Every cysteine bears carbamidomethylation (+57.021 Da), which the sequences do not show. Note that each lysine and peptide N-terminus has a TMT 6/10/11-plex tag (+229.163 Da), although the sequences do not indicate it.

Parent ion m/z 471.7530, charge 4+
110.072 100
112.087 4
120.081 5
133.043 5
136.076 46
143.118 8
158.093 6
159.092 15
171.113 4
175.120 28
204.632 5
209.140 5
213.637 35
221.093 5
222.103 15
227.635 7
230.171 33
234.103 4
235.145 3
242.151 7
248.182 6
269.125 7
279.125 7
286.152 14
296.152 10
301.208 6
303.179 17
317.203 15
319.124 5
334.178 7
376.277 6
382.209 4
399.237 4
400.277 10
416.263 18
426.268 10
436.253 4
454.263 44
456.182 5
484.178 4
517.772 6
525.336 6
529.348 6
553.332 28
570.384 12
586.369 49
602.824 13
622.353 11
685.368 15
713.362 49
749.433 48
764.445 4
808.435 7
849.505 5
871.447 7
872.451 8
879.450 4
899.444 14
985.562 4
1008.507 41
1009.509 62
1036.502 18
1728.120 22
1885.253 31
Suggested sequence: SHVCWHVYGLLQR, 99%
Modified residues: only the fixed ones | Molecular formula: C83[13C]4H131N24[15N]O20S | Theoretical neutral mass: 1882.9827 Da | Matched intensity: 68% | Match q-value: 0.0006 | Observed mass: 1882.983 Da
Fragment ions: y1 = 175.120, y2 = 303.179, y3 = 416.263, y4 = 529.348, y5 = 586.369, y6 = 749.433, y8 = 985.562, b1 = 317.203, b2 = 454.263, b2++ = 227.635, b3 = 553.332, b4 = 713.362, b5 = 899.444, b6 = 1036.502, y1-NH3 = 158.093, y2-NH3 = 286.152, y3-NH3 = 399.237, b2-H2O = 436.253, a2 = 426.268, a3 = 525.336, a4 = 685.368, a5 = 871.447, a6 = 1008.507, int(GL-CO) = 143.118, int(GL) = 171.113, int(YG) = 221.093, int(LQ) = 242.151, int(YGL) = 334.178, int(CWH) = 484.178, H immonium = 110.072, R-NH3 immonium = 112.087, C(cam) immonium = 133.043, Y immonium = 136.076, W immonium = 159.092, cleaved tag = 230.171

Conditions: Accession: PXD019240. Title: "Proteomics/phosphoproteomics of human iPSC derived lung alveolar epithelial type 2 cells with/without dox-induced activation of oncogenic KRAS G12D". Derived from Homo sapiens. Sample conditions: strain: iPSC line with NKX2-1 GFP and SFTPC tdTomato reporters; material: iPSC-derived alveolar epithelial type 2 cells; genotype: doxycycline-inducible KRAS G12D in AAVS1; extract: whole proteome; tmt mix: doxycycline vs vehicle. Protease for the digest: trypsin. Source instrument: Q Exactive HF-X. Processing: isotope clusters collapsed and converted to charge 1; other peaks left as measured.